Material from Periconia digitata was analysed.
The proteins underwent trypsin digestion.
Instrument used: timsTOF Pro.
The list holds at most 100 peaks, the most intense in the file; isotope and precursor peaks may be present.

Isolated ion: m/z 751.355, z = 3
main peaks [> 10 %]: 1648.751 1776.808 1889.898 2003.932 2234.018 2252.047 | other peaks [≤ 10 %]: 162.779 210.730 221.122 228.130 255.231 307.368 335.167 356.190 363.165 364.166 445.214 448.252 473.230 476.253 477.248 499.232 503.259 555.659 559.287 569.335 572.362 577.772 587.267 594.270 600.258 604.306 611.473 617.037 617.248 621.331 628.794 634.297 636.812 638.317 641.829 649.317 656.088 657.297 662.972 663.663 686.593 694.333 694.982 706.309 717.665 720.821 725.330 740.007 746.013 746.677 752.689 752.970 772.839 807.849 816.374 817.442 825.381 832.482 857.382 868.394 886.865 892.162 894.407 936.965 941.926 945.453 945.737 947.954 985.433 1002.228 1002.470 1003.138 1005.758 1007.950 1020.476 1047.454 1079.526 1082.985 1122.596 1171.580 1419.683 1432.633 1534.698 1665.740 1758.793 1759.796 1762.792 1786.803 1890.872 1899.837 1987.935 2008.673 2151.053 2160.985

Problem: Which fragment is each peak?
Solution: 2252.047 -> prec, 2003.932 -> y16, 1776.808 -> y14, 1889.898 -> y15, 1648.751 -> y13, 1171.580 -> y9, 1534.698 -> y12, 1419.683 -> y11, 363.165 -> b3, 476.253 -> b4, 1758.793 -> y14-18, 1759.796 -> y14-18 iso1, 1002.470 -> y16^2+, 604.306 -> b5, 636.812 -> y10^2+, 945.453 -> y15^2+, 448.252 -> a4, 356.190 -> NIQ internal, 577.772 -> y9-17^2+, 364.166 -> b3 iso1, 335.167 -> a3, 816.374 -> y13-17^2+, 572.362 -> y4, 503.259 -> FNIQ internal

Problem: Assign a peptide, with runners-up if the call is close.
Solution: TFNIQNDFTPEEEDQIRR, 99%

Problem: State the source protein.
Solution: E3 ubiquitin ligase complex SCF subunit (PDIGIT_LOCUS6329, A0A9W4XQ39), residues 140 to 157.

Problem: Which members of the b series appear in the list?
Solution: b3, b4 and b5.

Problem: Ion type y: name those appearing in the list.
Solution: y4, y9, y10, y11, y12, y13, y14, y15 and y16.